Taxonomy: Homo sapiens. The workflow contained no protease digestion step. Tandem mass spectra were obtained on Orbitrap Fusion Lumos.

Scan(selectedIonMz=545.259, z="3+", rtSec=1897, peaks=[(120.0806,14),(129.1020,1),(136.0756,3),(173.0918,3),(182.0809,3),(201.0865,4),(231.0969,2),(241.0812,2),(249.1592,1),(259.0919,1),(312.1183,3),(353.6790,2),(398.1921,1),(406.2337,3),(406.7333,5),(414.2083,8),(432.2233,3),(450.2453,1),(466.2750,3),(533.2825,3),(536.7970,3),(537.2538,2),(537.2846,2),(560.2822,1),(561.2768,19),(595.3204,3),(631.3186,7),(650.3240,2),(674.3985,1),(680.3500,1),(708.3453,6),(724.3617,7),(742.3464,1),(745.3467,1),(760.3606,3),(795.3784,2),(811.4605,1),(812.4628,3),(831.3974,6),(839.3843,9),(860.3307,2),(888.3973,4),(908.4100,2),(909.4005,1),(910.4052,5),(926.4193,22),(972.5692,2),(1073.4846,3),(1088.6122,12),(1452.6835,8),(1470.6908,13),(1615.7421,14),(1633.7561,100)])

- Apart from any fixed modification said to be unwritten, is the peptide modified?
  The answer is no.

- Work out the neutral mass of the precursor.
  1632.755 Da, the result of (m/z minus 1.00728) times 3.

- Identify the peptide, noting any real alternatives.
  REQFFSDEERKY
Confidence in the match: confident, 99%

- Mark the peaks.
  y1: 182.08
y3: 466.28
y4: 595.32
y5: 724.36
y6: 839.38
y7: 926.42
y8: 1073.48
b3: 414.21
b4: 561.28
b5: 708.35
b6: 795.38
b6²⁺: 398.19
b7: 910.41
b11: 1452.68
y5-H2O²⁺: 353.68
y7-H2O: 908.41
y7-NH3: 909.40
a4: 533.28
a5: 680.35
precursor: 1633.76
F immonium: 120.08
Y immonium: 136.08